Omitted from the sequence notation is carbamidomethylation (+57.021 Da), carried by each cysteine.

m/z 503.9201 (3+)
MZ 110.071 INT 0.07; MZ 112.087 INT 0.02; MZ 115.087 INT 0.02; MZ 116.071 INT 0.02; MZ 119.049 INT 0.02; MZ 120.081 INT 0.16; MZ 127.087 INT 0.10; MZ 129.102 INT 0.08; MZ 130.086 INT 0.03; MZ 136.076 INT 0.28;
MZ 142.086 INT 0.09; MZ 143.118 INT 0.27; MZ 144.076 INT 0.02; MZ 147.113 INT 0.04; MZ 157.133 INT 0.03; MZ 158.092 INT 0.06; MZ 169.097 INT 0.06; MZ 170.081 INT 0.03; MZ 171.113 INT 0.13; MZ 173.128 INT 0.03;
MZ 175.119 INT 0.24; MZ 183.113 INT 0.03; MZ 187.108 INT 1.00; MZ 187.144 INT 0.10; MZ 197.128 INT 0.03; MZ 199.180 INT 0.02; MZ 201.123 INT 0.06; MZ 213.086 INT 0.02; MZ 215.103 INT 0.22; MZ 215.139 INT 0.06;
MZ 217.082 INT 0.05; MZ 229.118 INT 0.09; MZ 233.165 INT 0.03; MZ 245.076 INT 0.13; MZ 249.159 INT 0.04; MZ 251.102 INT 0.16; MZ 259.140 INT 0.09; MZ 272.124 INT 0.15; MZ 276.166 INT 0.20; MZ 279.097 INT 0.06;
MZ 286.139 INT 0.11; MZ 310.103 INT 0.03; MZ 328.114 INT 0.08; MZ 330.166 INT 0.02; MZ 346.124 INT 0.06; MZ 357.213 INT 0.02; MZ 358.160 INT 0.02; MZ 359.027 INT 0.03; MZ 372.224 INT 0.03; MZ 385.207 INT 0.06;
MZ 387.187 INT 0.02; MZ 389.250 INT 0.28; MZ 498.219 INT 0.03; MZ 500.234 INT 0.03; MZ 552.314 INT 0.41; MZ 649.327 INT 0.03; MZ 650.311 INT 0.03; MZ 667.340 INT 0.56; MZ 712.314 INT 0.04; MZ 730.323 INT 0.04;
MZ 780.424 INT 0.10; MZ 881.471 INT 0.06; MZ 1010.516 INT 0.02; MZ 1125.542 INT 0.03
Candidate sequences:
  DVGLDETIDYLTR | confident
Error: +1.7 ppm
Share of listed intensity explained: 84%
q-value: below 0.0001
Protein match: Penicillin-binding protein 1A (mrcA, B6EM36)
Position in protein: 545-557
Protein's organism: Aliivibrio salmonicida
Precursor neutral mass: 1508.738 Da
Order not shown by the fragments: D1-V2
Assignments:
MZ 110.071 INT 0.07 n/a; MZ 112.087 INT 0.02 imm(R-NH3); MZ 115.087 INT 0.02 n/a; MZ 116.071 INT 0.02 n/a; MZ 119.049 INT 0.02 n/a; MZ 120.081 INT 0.16 n/a; MZ 127.087 INT 0.10 n/a; MZ 129.102 INT 0.08 n/a; MZ 130.086 INT 0.03 n/a; MZ 136.076 INT 0.28 imm(Y);
MZ 142.086 INT 0.09 n/a; MZ 143.118 INT 0.27 GL-CO internal; MZ 144.076 INT 0.02 n/a; MZ 147.113 INT 0.04 n/a; MZ 157.133 INT 0.03 n/a; MZ 158.092 INT 0.06 y1-NH3; MZ 169.097 INT 0.06 n/a; MZ 170.081 INT 0.03 n/a; MZ 171.113 INT 0.13 GL internal; MZ 173.128 INT 0.03 n/a;
MZ 175.119 INT 0.24 y1; MZ 183.113 INT 0.03 n/a; MZ 187.108 INT 1.00 a2; MZ 187.144 INT 0.10 TI-CO internal; MZ 197.128 INT 0.03 TI-H2O internal; MZ 199.180 INT 0.02 n/a; MZ 201.123 INT 0.06 LD-CO internal; MZ 213.086 INT 0.02 n/a; MZ 215.103 INT 0.22 b2; MZ 215.139 INT 0.06 TI internal;
MZ 217.082 INT 0.05 DE-CO internal; MZ 229.118 INT 0.09 LD internal; MZ 233.165 INT 0.03 n/a; MZ 245.076 INT 0.13 DE internal; MZ 249.159 INT 0.04 n/a; MZ 251.102 INT 0.16 DY-CO internal; MZ 259.140 INT 0.09 y2-NH3; MZ 272.124 INT 0.15 b3; MZ 276.166 INT 0.20 y2; MZ 279.097 INT 0.06 DY internal;
MZ 286.139 INT 0.11 GLD internal; MZ 310.103 INT 0.03 n/a; MZ 328.114 INT 0.08 DET-H2O internal; MZ 330.166 INT 0.02 TID internal; MZ 346.124 INT 0.06 DET internal; MZ 357.213 INT 0.02 a4; MZ 358.160 INT 0.02 LDE internal; MZ 359.027 INT 0.03 n/a; MZ 372.224 INT 0.03 y3-NH3; MZ 385.207 INT 0.06 b4;
MZ 387.187 INT 0.02 n/a; MZ 389.250 INT 0.28 y3; MZ 498.219 INT 0.03 n/a; MZ 500.234 INT 0.03 b5; MZ 552.314 INT 0.41 y4; MZ 649.327 INT 0.03 y5-H2O; MZ 650.311 INT 0.03 y5-NH3; MZ 667.340 INT 0.56 y5; MZ 712.314 INT 0.04 b7-H2O; MZ 730.323 INT 0.04 b7;
MZ 780.424 INT 0.10 y6; MZ 881.471 INT 0.06 y7; MZ 1010.516 INT 0.02 y8; MZ 1125.542 INT 0.03 y9

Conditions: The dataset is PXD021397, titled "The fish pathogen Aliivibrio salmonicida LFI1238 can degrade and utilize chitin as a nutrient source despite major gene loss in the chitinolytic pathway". Organism(s): Aliivibrio salmonicida LFI1238. Conditions of this sample: strain: LFI1238; medium: minimal medium with 1% beta-chitin as sole carbon source; time: mid-exponential phase. The digest was prepared with trypsin. The spectra come from Q Exactive, and fragmentation was by HCD.